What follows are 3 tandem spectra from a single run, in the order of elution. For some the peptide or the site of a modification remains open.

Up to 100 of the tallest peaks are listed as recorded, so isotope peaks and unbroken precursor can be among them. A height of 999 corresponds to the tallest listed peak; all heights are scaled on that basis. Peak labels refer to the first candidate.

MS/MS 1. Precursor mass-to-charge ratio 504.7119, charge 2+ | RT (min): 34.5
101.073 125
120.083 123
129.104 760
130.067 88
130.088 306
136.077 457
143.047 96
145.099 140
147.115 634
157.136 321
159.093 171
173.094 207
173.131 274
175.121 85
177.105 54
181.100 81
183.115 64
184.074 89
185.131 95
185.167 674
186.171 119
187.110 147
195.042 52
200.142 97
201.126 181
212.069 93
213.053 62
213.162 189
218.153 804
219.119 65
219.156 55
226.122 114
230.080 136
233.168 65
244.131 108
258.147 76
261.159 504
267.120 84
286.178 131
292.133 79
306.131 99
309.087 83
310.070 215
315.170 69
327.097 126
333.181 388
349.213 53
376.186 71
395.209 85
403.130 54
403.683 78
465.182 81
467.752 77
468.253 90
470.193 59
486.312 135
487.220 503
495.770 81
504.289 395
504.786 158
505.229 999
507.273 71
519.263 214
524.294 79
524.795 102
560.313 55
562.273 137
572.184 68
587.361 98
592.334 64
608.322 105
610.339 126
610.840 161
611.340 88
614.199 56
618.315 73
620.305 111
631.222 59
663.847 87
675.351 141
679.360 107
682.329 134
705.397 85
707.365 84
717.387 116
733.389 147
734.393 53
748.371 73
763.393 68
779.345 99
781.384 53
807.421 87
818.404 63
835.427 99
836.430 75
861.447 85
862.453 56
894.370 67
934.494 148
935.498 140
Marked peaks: 147.115 (y1) | 218.153 (y2) | 333.181 (y3) | 519.263 (y4) | 682.329 (y5) | 779.345 (y6) | 894.370 (y7) | 230.080 (b2) | 327.097 (b3) | 129.104 (y1-H2O) | 130.088 (y1-NH3) | 200.142 (y2-H2O) | 201.126 (y2-NH3) | 315.170 (y3-H2O) | 212.069 (b2-H2O) | 213.053 (b2-NH3) | 309.087 (b3-H2O) | 310.070 (b3-NH3) | 465.182 (int. YWD) | 136.077 (imm Y) | 159.093 (imm W) | 219.156 (y2 13C)
Shortlist:
1) NDN(-17.03)YWDAK (0.75)
2) something else (0.25)

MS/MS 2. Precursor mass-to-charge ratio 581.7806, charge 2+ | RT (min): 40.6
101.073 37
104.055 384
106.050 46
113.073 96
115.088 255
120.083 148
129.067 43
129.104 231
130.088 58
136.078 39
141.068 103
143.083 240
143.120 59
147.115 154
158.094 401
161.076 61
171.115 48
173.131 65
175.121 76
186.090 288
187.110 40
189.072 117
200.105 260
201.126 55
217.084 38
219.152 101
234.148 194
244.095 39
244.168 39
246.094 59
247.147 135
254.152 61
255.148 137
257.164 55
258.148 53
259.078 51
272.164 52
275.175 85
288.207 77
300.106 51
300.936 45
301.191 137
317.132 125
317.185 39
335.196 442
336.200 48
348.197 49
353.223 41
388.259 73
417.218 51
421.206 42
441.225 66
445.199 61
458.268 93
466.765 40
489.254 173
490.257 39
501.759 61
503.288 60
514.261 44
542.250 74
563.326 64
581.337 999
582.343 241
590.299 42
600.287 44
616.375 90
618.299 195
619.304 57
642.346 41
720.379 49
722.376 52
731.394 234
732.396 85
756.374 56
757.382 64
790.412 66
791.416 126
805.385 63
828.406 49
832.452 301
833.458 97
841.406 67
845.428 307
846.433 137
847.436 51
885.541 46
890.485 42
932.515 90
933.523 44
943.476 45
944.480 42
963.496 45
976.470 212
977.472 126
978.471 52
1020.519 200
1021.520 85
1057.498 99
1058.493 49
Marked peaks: 147.115 (y1) | 244.168 (y2) | 301.191 (y3) | 489.254 (y5) | 618.299 (y6) | 845.428 (y8) | 976.470 (y9) | 186.090 (b2) | 317.132 (b3) | 129.104 (y1-H2O) | 130.088 (y1-NH3) | 600.287 (y6-H2O) | 828.406 (y8-NH3) | 300.106 (b3-NH3) | 158.094 (a2) | 246.094 (int. GMG) | 104.055 (imm M) | 490.257 (y5 13C) | 619.304 (y6 13C) | 846.433 (y8 13C) | 847.436 (y8 13C2) | 977.472 (y9 13C) | 978.471 (y9 13C2)
Shortlist:
1) NAMNIEGMGPK via the M+1 peak (0.99)
Calculated mass: 1160.5318 Da; Organism: Leuconostoc gasicomitatum; Order not fixed by the main ion series: N1-A2, N4-I5, G7-M8

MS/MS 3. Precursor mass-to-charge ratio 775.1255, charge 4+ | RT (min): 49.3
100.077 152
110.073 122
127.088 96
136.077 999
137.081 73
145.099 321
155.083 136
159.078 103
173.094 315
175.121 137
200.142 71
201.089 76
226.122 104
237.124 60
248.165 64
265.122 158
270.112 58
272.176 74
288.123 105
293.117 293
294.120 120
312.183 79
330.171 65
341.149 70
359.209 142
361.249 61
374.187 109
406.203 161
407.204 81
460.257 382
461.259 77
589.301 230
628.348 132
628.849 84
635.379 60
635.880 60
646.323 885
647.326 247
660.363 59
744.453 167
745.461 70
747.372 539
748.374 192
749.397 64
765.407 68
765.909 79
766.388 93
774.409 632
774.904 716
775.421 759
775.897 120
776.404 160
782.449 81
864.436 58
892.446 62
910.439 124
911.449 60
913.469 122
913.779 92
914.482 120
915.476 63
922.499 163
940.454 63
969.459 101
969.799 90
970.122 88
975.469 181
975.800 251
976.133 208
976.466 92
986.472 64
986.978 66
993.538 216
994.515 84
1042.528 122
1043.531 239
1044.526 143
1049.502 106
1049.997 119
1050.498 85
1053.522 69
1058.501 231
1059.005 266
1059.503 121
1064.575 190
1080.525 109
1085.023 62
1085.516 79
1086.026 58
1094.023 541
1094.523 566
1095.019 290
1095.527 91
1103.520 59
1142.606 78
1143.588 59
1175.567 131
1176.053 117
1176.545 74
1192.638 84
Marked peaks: 175.121 (y1) | 272.176 (y2) | 359.209 (y3) | 460.257 (y4) | 589.301 (y5) | 646.323 (y6) | 747.372 (y7) | 374.187 (y7++) | 910.439 (y8) | 975.469 (y27+++) | 173.094 (b2) | 864.436 (b16++) | 986.472 (b18++) | 1058.501 (b20++) | 1094.023 (b21++) | 1175.567 (b22++) | 155.083 (b2-H2O) | 226.122 (b3-H2O) | 341.149 (b4-H2O) | 1049.502 (b20-H2O++) | 1085.023 (b21-H2O++) | 145.099 (a2) | 159.078 (int. TG) | 201.089 (int. AE) | 237.124 (int. YT-CO) | 265.122 (int. YT) | 270.112 (int. TAD-H2O) | 288.123 (int. TAD) | 110.073 (imm H) | 136.077 (imm Y) | 137.081 (imm Y 13C) | 461.259 (y4 13C) | 647.326 (y6 13C) | 748.374 (y7 13C) | 911.449 (y8 13C) | 975.800 (y27+++ 13C) | 976.133 (y27+++ 13C2) | 976.466 (y27+++ 13C3) | 986.978 (b18++ 13C) | 1049.997 (b20-H2O++ 13C) | 1050.498 (b20-H2O++ 13C2) | 1059.005 (b20++ 13C) | 1059.503 (b20++ 13C2) | 1085.516 (b21-H2O++ 13C) | 1086.026 (b21-H2O++ 13C2) | 1094.523 (b21++ 13C) | 1095.019 (b21++ 13C2) | 1095.527 (b21++ 13C3)
Shortlist:
1) ATADSPIHVVAENVHWEDSGAYTGETSPR via the M+1 peak (0.99)
Calculated mass: 3095.4221 Da; Organism: Leuconostoc gasicomitatum; Order not fixed by the main ion series: A1-T2, A3-W16, E17-D18, S19-G20

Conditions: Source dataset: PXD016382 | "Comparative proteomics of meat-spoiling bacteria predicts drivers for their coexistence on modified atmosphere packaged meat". Protease: trypsin. These are HCD spectra acquired on Q Exactive HF-X.